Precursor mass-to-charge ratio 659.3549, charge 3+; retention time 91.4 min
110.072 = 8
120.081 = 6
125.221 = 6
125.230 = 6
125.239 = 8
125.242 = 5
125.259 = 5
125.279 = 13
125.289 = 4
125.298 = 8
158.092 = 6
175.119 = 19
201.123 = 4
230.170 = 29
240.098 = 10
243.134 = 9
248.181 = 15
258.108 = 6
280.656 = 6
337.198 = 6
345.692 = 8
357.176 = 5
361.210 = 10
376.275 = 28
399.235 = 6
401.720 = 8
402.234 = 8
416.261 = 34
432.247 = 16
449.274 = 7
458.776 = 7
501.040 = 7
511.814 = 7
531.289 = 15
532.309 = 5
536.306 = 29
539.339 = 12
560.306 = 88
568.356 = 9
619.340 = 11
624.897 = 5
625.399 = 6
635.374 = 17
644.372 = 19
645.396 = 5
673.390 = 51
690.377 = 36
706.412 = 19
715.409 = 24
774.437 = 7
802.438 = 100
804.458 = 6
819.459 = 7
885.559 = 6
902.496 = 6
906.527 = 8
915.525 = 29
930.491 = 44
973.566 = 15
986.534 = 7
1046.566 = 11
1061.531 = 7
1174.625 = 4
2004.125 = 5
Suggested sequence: (tmt)-MAQLEQMLSALDQLR (99%)
Chemical formula: C81[13C]4H147N22[15N]O26S2
Error: -0.2 ppm
Matched intensity: 61%
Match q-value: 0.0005
Protein: Signal transducer and activator of transcription (STAT3, A0A8C5D0E4)
Protein positions: 201-215
Precursor neutral mass: 1975.043 Da
Matched peaks: {"y1-NH3": 158.092, "y1": 175.119, "int. LS": 201.123, "cleaved tag": 230.170, "int. EQ-H2O": 240.098, "int. LE": 243.134, "int. EQ": 258.108, "int. LDQ": 357.176, "b1": 361.210, "y3-NH3": 399.235, "y7++": 401.720, "y3": 416.261, "b2": 432.247, "y4": 531.289, "a3": 532.309, "b3": 560.306, "y5": 644.372, "a4": 645.396, "b4": 673.390, "y6": 715.409, "a5": 774.437, "b5": 802.438, "a6": 902.496, "y8": 915.525, "b6": 930.491, "y9": 1046.566, "b7": 1061.531, "b8": 1174.625}
Likely interfering peptide: (tmt)-FGANAILGVSLAVC(cam)K(tmt), 3+, precursor 660.06. Ions: y1 376.275, y2 536.306, b4 619.340, y3 635.374, b5 690.377, y4 706.412, y6 906.527, b8 973.566

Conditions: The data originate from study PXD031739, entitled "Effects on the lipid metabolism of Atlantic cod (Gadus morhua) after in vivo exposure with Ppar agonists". Species of origin: Gadus morhua. Experimental condition: material: liver. Digested with trypsin. Recorded with HCD fragmentation (instrument: Q Exactive).